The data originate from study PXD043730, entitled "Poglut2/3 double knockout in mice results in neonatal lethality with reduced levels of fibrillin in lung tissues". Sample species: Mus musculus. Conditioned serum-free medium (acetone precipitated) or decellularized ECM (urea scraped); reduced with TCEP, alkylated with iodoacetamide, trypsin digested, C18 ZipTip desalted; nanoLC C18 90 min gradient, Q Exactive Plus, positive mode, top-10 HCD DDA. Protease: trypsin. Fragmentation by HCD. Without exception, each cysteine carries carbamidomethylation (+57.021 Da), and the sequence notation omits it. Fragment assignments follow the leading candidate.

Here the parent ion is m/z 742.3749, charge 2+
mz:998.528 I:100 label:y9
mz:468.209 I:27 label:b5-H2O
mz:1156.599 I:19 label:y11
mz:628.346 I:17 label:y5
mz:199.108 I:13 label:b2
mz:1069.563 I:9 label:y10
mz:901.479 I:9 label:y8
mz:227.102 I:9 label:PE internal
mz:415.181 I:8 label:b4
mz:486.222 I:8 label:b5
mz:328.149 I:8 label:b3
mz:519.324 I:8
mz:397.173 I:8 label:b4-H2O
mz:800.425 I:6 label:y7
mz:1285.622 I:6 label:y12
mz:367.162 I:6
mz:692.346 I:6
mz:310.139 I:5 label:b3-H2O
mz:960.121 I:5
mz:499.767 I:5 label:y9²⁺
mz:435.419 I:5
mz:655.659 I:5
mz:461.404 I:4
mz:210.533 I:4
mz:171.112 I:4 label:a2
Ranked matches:
#1 TPESAPTTAPENLR (99%)
PTMs: none | Molecular formula: C62H102N18O24 | Calculated monoisotopic mass: 1482.7314 Da | Precursor error: +2.6 ppm | Bond coverage: 7 of 13 | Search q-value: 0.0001 | Source protein: Fibronectin type III domain-containing protein 1 (Fndc1, A0A6I8MWX0) | Organism: Mus musculus | Neutral mass: 1482.735 Da | Order taken from the database: T1-P2, T8-A9, P10-R14